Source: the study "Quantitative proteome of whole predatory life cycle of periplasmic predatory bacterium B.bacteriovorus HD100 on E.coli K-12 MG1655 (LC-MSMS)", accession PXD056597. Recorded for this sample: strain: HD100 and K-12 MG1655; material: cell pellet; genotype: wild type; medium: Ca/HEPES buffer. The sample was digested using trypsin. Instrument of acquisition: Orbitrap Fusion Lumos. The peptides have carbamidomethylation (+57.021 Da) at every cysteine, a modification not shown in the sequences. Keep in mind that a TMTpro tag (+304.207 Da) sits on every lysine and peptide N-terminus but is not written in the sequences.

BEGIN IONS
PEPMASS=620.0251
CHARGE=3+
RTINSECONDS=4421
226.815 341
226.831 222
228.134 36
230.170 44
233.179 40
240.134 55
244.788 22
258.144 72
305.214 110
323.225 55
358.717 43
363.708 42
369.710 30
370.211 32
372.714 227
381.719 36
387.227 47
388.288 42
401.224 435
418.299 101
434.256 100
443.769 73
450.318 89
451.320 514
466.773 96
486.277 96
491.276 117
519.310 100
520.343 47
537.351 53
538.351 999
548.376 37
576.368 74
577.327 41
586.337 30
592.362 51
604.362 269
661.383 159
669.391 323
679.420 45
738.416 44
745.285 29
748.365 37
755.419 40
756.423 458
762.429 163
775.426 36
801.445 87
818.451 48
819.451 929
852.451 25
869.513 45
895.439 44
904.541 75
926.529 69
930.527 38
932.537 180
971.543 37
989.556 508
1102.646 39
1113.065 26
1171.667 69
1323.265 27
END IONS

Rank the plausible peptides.
EGLGTGLGLSMSK, 99%

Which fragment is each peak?
451.320,y1 +K
538.351,y2 +S
669.391,y3 +M
756.423,y4 +S
869.513,y5 +L
926.529,y6 +G
434.256,b1 +E
491.276,b2 +G
604.362,b3 +L
661.383,b4 +G
762.429,b5 +T
819.451,b6 +G
932.537,b7 +L
989.556,b8 +G
1102.646,b9 +L
520.343,y2-H2O
738.416,y4-H2O
369.710,y4-H2O(2+)
801.445,b6-H2O
971.543,b8-H2O
1171.667,b10-H2O
576.368,a3
904.541,a7
228.134,int. GLG
240.134,int. GLS-H2O
258.144,int. GLS
305.214,intact tag

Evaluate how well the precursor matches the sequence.
The m/z calculates to 620.0248, so the error is +0.4 ppm.

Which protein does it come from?
histidine kinase (Bd0620, Q6MQ63), residues 596 to 608.

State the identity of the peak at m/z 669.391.
That peak, m/z 669.391, is y3: the last 3 residues (MSK), charge 1+.

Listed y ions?
y1, y2, y3, y4, y5 and y6.